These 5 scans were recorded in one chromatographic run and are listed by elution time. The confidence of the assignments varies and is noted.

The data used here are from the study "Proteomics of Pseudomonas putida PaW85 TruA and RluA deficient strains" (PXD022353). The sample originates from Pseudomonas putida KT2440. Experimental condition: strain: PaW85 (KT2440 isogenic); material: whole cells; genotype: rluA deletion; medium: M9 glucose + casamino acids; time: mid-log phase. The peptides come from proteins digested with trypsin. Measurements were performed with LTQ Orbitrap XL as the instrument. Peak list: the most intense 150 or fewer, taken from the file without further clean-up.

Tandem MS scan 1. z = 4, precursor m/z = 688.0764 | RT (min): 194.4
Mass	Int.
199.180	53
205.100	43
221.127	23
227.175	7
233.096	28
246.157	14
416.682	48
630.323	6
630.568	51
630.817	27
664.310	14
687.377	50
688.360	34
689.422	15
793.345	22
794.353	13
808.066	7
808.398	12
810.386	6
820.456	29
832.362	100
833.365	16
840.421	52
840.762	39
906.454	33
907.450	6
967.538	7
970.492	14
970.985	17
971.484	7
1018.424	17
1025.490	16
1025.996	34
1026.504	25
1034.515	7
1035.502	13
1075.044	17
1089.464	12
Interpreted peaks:
820.456 y7
967.538 y8
970.492 y16²⁺
1034.515 y17²⁺
233.096 b2
840.421 y14-NH3²⁺
1025.490 y17-H2O²⁺
1025.996 y17-NH3²⁺
205.100 a2
970.985 y16²⁺ iso1
971.484 y16²⁺ iso2
1026.504 y17-NH3²⁺ iso1
Ranked matches:
  MTFDWQENDIKMNQFMVDKLSK at M+1 0.60
  another sequence or form 0.40

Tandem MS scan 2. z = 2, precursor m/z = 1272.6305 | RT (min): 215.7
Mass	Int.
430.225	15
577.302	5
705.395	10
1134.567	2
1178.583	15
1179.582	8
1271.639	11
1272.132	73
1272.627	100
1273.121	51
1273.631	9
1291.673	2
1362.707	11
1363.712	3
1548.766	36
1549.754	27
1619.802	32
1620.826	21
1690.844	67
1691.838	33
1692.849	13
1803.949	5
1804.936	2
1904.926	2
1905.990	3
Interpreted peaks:
430.225 y4
577.302 y5
705.395 y6
1178.583 y10
1291.673 y11
1362.707 y12
1548.766 y14
1619.802 y15
1690.844 y16
1803.949 y17
1134.567 b21²⁺
1272.132 precursor²⁺
1179.582 y10 iso1
1272.627 precursor²⁺ iso1
1273.121 precursor²⁺ iso2
1273.631 precursor²⁺ iso3
1363.712 y12 iso1
1691.838 y16 iso1
1692.849 y16 iso2
Ranked matches:
  IYC(+57.02)TTTIAAGEAIC(+57.02)EALKFGPEK at M+1 0.99
Protein's organism: Pseudomonas putida
Order taken from the database: I1-T6, G10-E11, C14-L17, G20-P21, E22-K23

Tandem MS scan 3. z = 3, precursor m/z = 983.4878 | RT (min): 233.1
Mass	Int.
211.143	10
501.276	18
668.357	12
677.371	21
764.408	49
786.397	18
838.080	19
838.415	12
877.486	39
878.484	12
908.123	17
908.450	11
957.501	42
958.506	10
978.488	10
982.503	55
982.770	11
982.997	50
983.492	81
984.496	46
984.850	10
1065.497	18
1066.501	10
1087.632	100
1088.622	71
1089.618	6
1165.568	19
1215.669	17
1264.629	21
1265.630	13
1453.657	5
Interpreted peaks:
677.371 y6
764.408 y7
877.486 y8
1087.632 y10
1215.669 y11
668.357 b7
1453.657 b14-H2O
211.143 internal PI
878.484 y8 iso1
Ranked matches:
  EGPGTLITIDEEESMEQPIISGIAFNR at M+2 0.60
  another sequence or form 0.40

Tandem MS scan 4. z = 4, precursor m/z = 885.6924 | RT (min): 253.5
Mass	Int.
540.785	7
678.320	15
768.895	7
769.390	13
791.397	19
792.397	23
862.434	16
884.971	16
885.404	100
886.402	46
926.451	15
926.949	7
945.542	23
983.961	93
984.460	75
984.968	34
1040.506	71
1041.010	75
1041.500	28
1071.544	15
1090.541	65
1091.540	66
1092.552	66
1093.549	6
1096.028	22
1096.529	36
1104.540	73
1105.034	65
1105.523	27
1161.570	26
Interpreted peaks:
540.785 y9²⁺
768.895 y13²⁺
926.451 y15²⁺
983.961 y16²⁺
1040.506 y17²⁺
1104.540 y18²⁺
1071.544 b11
1096.028 y18-NH3²⁺
769.390 y13²⁺ iso1
926.949 y15²⁺ iso1
984.460 y16²⁺ iso1
984.968 y16²⁺ iso2
1041.010 y17²⁺ iso1
1096.529 y18-NH3²⁺ iso1
1105.034 y18²⁺ iso1
Ranked matches:
  LANGTEISVADFIQIDEWIDIDTRDNSFKGR at M+1 0.55
  another sequence or form 0.45

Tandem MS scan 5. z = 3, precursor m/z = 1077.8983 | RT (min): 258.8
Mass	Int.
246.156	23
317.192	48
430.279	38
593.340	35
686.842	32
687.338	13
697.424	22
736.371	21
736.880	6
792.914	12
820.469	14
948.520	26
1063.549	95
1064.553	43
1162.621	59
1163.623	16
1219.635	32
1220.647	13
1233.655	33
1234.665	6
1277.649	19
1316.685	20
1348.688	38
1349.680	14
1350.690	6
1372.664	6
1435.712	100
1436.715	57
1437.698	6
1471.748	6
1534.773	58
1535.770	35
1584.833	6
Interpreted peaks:
246.156 y2
317.192 y3
430.279 y4
593.340 y5
820.469 y7
948.520 y8
1063.549 y9
1162.621 y10
1233.655 y11
1348.688 y12
1435.712 y13
1534.773 y14
697.424 b6
1372.664 b13
686.842 b13²⁺
1471.748 b14
736.371 b14²⁺
1584.833 b15
792.914 b15²⁺
687.338 b13²⁺ iso1
1064.553 y9 iso1
1163.623 y10 iso1
1234.665 y11 iso1
1349.680 y12 iso1
1350.690 y12 iso2
1436.715 y13 iso1
1535.770 y14 iso1
Ranked matches:
  DLLNKLN(+0.98)GMGLSDVLIVSDAVDQNLYLAAR 0.85
  another sequence or form 0.15
Protein's organism: Pseudomonas putida
Order taken from the database: D1-L6, N7-D13, N24-L25, A29-R30